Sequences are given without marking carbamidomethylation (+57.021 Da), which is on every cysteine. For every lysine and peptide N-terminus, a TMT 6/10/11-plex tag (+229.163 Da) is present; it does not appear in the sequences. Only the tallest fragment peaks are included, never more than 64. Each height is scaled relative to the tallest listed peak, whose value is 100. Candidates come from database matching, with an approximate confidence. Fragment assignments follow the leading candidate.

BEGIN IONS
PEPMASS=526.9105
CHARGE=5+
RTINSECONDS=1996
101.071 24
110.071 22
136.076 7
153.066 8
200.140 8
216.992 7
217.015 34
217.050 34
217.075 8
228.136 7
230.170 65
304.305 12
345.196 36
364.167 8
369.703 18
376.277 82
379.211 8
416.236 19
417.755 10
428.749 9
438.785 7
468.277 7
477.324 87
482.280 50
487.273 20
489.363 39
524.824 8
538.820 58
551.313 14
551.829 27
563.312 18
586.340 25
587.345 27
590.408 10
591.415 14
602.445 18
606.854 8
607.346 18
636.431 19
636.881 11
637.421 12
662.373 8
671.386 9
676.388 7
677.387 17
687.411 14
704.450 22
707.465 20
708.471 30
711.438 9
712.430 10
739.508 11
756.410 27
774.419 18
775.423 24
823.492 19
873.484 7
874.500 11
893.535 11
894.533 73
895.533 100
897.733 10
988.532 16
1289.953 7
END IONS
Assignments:
| m/z | ion |
|---|---|
| 376.277 | y1 +K |
| 489.363 | y2 +L |
| 602.445 | y3 +I |
| 739.508 | y4 +H |
| 438.785 | y5++ +H |
| 551.829 | y7++ +PE |
| 417.755 | b6++ |
| 482.280 | b7++ +E |
| 538.820 | b8++ +L |
| 587.345 | b9++ +P |
| 636.881 | b10++ +V |
| 606.854 | y8-H2O++ |
| 607.346 | y8-NH3++ |
| 671.386 | y9-NH3++ |
| 101.071 | imm Q |
| 110.071 | imm H |
| 230.170 | intact tag |
Sequences that fit:
1) LTPGVHELPVQQPEHHILK (confidence 99%)
Modifications: only the fixed ones
Formula: C115[13C]8H198N30[15N]2O31
Precursor mass error: +1.9 ppm
Matched intensity: 35%
Protein match: Protein delta homolog 1 (Dlk1, O70534)
Location: 268-286
Species: Rattus norvegicus

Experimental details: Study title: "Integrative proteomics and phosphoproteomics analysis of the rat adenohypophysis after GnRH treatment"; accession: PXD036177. Sample: Rattus norvegicus. Recorded for this sample: material: adenohypophysis; multiplexed conditions: negative control and GnRH (gonadorelin) treated. Digestion protease: trypsin. The instrument in this experiment was Q Exactive HF; ions were fragmented by HCD.